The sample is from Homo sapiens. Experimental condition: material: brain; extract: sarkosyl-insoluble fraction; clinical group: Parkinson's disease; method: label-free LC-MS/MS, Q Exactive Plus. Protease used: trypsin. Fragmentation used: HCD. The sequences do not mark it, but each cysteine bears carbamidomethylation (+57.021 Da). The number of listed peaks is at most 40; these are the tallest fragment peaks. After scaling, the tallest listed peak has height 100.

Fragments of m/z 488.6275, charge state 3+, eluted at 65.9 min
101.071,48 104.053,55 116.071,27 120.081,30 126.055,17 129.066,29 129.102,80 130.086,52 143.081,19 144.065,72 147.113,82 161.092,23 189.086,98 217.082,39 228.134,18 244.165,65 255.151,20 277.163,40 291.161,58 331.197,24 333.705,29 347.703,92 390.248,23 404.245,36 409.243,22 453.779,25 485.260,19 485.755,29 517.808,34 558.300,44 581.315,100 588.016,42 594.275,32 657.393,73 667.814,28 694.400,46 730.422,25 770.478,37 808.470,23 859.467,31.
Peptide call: TSRVHLIVQVSPK, probability 99%
Elemental formula: C65H114N20O18 | Monoisotopic mass: 1462.8620 Da | Explained intensity: 59% | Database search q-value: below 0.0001 | Neutral mass: 1462.861 Da
Fragment assignments: 101.071 = Q immonium; 129.102 = y1-H2O; 130.086 = y1-NH3; 147.113 = y1; 161.092 = a2; 189.086 = b2; 228.134 = int(VQ); 244.165 = y2; 291.161 = b5(2+); 331.197 = y3; 347.703 = b6(2+); 404.245 = b7(2+); 453.779 = b8(2+); 517.808 = b9(2+); 581.315 = b5; 657.393 = y6; 694.400 = b6; 770.478 = y7